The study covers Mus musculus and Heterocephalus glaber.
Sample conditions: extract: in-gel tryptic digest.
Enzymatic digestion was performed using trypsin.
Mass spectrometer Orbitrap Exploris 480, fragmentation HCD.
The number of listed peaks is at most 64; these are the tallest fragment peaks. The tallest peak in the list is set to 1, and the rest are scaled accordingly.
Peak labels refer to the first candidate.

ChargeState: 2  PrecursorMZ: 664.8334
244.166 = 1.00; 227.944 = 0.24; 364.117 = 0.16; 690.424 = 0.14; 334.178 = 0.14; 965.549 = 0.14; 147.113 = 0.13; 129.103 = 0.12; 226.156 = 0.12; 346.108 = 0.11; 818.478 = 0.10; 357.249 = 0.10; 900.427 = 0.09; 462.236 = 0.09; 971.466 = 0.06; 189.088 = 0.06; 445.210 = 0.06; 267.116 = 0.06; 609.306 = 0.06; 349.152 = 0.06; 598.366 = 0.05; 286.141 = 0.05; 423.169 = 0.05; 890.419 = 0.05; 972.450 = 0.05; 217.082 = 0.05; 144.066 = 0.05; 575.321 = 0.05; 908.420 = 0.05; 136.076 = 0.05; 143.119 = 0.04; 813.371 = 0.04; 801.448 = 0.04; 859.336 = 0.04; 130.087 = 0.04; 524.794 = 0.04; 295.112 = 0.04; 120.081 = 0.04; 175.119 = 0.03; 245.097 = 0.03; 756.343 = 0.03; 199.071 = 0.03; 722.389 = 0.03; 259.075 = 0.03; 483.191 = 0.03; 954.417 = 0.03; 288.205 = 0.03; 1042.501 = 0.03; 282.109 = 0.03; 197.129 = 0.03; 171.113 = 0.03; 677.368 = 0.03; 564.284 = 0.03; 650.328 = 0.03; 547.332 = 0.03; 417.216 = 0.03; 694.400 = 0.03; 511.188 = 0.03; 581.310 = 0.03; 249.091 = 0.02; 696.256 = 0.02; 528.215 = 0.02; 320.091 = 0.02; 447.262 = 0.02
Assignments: 147.113 y1, 244.166 y2, 357.249 y3, 690.424 y6, 818.478 y7, 965.549 y8, 217.082 b2, 364.117 b3, 511.188 b4, 696.256 b6, 859.336 b7, 129.103 y1-H2O, 130.087 y1-NH3, 226.156 y2-H2O, 801.448 y7-NH3, 199.071 b2-H2O, 346.108 b3-H2O, 908.420 b8-CH4SO, 954.417 b8-H2O, 189.088 a2, 483.191 a4, 249.091 int. TM(+15.99), 267.116 int. M(+15.99)F-CO, 295.112 int. M(+15.99)F, 334.178 int. GYL, 349.152 int. QGY, 423.169 int. M(+15.99)FQ, 447.262 int. GYLI, 462.236 int. QGYL, 120.081 imm F, 136.076 imm Y
Rank 1: DTM(+15.99)FQGYLIPK, probability 0.99
Modified residues: oxidation on M3
Formula: C61H93N13O18S
Theoretical neutral mass: 1327.6482 Da
Precursor error: +3.0 ppm
Share of listed intensity explained: 67%
Bond coverage: 9 of 10
Observed mass: 1327.652 Da
Residues the ladder does not order: D1-T2